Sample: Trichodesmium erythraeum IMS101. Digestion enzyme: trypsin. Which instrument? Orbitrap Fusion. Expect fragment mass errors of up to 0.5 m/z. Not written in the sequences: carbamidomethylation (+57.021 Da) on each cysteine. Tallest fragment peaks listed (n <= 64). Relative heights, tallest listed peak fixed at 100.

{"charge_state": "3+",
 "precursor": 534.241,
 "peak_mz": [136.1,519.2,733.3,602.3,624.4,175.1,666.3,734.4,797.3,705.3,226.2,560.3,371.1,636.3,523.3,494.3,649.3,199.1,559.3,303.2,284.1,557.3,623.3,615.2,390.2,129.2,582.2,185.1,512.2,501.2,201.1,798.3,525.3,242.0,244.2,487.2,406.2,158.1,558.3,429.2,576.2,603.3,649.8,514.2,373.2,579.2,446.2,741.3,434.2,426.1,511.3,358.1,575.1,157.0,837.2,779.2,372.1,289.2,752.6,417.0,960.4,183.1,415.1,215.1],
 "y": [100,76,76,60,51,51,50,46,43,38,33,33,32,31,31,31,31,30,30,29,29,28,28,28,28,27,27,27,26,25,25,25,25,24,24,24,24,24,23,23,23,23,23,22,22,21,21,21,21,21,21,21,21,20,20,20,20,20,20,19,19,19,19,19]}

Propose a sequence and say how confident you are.
QVLGNEYMM[Oxidation]ESQR
Probability correct: 0.95

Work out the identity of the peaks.
175.1: y1+, 303.2: y2+, 390.2: y3+, 519.2: y4+, 666.3: y5+, 797.3: y6+, 960.4: y7+, 602.3: y9++, 512.2: b5+, 649.8: b11++, 373.2: y3-NH3+, 501.2: y4-H2O+, 494.3: b5-H2O+, 623.3: b6-H2O+, 136.1: immonium Y, 798.3: y6+ 13C

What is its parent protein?
Phycobilisome linker polypeptide (Tery_0985, Q117F9), residues 41 to 53.